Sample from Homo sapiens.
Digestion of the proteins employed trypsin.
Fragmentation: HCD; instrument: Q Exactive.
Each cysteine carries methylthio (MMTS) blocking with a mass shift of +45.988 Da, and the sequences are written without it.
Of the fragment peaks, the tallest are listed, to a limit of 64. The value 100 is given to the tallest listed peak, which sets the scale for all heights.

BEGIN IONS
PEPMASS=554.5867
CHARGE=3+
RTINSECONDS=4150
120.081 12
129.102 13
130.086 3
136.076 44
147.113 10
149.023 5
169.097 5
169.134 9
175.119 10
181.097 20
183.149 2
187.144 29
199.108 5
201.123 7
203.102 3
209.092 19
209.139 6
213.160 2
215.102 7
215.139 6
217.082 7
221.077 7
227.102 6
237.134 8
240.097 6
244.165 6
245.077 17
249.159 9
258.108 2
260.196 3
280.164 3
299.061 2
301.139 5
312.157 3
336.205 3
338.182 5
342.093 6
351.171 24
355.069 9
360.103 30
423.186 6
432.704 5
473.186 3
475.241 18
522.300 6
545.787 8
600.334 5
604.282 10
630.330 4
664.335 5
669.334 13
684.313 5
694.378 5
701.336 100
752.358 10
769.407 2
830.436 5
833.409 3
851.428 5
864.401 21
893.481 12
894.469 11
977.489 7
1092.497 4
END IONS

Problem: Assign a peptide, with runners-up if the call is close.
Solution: EPVDEDLYPEHYR
Match probability: 99%

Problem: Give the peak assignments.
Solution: y5 = 701.336 | imm. Y = 136.076 | int(DED) = 360.103 | y5^2 = 351.171 | y6 = 864.401 | b2-H2O = 209.092 | y3 = 475.241 | int(DE) = 245.077 | y1 = 175.119 | y4 = 604.282 | int(DE-CO) = 217.082 | y7 = 977.489 | int(VD) = 215.102 | int(DED-H2O) = 342.093 | b4-H2O = 423.186 | b2 = 227.102 | y5-NH3 = 684.313 | y6^2 = 432.704 | y2 = 338.182 | a2 = 199.108 | int(PVD) = 312.157 | int(DEDL) = 473.186

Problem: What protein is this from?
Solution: DNA (cytosine-5)-methyltransferase 1 (DNMT1, P26358), residues 962 to 974.

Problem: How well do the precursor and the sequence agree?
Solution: m/z calculated: 554.5862. Resulting error: +0.8 ppm.

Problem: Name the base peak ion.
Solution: m/z 701.336 is y5: the last 5 residues (PEHYR), charge 1+.